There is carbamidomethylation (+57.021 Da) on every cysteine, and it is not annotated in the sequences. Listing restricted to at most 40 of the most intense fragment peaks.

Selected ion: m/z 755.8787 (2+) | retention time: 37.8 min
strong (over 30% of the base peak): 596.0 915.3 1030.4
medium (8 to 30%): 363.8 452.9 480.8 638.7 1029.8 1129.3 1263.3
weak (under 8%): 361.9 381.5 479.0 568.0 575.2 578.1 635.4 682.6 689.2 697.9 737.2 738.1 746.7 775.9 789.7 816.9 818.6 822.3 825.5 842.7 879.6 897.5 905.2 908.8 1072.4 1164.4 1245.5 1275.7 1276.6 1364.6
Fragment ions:
* 575.2 = y5
* 689.2 = y7 +GG
* 915.3 = y9 +PE
* 1030.4 = y10 +D
* 1129.3 = y11 +V
* 1276.6 = y12 +F
* 638.7 = y12++
* 480.8 = b4
* 596.0 = b5 +D
* 822.3 = b7 +PE
* 1164.4 = b11
* 1263.3 = b12 +V
* 1364.6 = b13 +T
* 897.5 = y9-H2O
* 363.8 = b3-H2O
* 578.1 = b5-H2O
* 1245.5 = b12-H2O
* 452.9 = a4
* 568.0 = a5
* 746.7 = p-H2O++
Interpretation: FSFVDPEGGDLVTK
Reliability: firm, 99%
Next best: none in contention
Modifications: none
Precursor error: +5.1 ppm
Bond coverage: 9 of 13
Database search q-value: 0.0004
Precursor neutral mass: 1509.743 Da

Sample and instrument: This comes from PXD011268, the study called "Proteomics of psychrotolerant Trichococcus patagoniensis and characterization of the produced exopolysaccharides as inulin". organism=Trichococcus patagoniensis. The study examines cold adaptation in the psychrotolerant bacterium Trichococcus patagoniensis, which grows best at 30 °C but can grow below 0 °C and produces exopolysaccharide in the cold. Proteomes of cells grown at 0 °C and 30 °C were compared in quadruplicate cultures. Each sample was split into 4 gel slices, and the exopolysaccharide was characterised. Experimental condition: strain: DSM 18806T; material: cells; treatment: growth at 30 °C; extract: French press lysate, in-gel tryptic digest; fraction: gel slice b. Cleavage enzyme: trypsin. Mass spectrometer LTQ Orbitrap, fragmentation CID. Fragment masses are of low resolution, good to about 0.5 m/z.